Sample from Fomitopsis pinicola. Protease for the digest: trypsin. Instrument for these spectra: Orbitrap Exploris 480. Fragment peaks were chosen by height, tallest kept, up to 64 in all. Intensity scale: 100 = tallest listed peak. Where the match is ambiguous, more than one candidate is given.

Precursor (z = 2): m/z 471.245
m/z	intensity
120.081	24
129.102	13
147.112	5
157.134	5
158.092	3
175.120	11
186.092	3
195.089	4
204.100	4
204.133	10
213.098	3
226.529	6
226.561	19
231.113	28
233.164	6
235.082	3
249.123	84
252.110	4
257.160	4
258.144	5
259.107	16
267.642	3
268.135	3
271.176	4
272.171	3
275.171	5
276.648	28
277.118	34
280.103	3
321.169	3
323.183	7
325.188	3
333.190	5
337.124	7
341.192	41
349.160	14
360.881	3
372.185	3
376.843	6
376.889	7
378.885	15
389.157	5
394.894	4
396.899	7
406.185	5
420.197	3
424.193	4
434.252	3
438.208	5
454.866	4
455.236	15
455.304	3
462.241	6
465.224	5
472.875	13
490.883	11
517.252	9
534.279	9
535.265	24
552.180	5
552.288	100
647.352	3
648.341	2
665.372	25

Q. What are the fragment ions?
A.
- 552.288: y_5
- 249.123: a_2
- 341.192: y_3
- 277.118: b_2
- 276.648: y_5^2
- 665.372: y_6
- 535.265: y_5-NH3
- 120.081: imm. F
- 259.107: b_2-H2O
- 455.236: y_4
- 349.160: internal-PNH
- 129.102: y_1-H2O
- 204.133: y_2
- 323.183: y_3-H2O
- 462.241: parent-H2O^2
- 438.208: y_4-NH3
- 406.185: internal-PNHG
- 333.190: y_6^2
- 147.112: y_1
- 252.110: internal-NH
- 195.089: internal-HG
- 268.135: y_5-NH3^2
- 325.188: internal-LPN
- 648.341: y_6-NH3

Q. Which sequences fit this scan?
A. EFLPNHGK (confidence 0.99)